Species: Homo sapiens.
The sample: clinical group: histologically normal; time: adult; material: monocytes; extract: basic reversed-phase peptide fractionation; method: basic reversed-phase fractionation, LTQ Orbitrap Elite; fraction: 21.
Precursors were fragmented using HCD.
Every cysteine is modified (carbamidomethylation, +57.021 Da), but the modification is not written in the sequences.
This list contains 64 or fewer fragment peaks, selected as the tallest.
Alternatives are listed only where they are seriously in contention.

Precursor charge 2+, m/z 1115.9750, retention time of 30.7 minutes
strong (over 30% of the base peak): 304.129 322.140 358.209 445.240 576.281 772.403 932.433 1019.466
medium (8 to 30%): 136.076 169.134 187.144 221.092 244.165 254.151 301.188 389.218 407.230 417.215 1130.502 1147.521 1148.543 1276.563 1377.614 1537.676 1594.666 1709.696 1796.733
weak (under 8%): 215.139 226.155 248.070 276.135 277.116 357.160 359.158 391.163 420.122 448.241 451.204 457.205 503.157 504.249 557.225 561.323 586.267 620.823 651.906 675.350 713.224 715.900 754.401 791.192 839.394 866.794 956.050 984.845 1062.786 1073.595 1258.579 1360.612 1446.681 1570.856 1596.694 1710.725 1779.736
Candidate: YGTISDGCTEQSCPVMSGGPK, 99%
Mods: only the fixed ones | Elemental formula: C90H143N25O35S3 | Calculated mass: 2229.9341 Da | Bonds covered: 17 of 20 | Protein: MOB kinase activator 3A (MOB3A, Q96BX8) | Organism: Homo sapiens | Order not fixed by the main ion series: Y1-G2, G7-C8, P20-K21
Assigned peaks:
imm Y	136.08
TI-CO internal	187.14
TI internal	215.14
b2	221.09
y2-H2O	226.16
y2	244.17
SC internal	248.07
y3	301.19
b3-H2O	304.13
b3	322.14
CPV internal	357.16
y4	358.21
TEQ internal	359.16
b4-H2O	417.22
SDGC internal	420.12
y5	445.24
b5-H2O	504.25
y6	576.28
y7	675.35
y8	772.40
y9	932.43
y10	1019.47
y11-NH3	1130.50
y11	1147.52
y12	1276.56
y13	1377.61
y15	1594.67
y16	1709.70
y17	1796.73